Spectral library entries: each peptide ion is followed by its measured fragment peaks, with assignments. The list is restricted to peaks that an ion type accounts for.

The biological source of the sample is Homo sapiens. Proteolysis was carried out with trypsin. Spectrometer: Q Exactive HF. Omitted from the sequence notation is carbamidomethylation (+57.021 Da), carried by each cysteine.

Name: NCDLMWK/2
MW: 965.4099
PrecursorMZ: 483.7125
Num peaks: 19
104.05 23 imm(M)
129.10 68 y1-H2O
130.09 54 y1-NH3
147.11 69 y1
159.09 56 imm(W)
201.12 8 internal DL-CO
229.12 18 internal DL
258.05 7 b2-NH3
275.08 18 b2
276.06 9 internal CD
290.13 8 internal MW-CO
316.17 22 y2-NH3
318.13 8 internal MW
333.19 100 y2
389.15 23 internal CDL
390.11 16 b3
464.23 46 y3
577.31 40 y4
692.34 36 y5
Reliability: 99%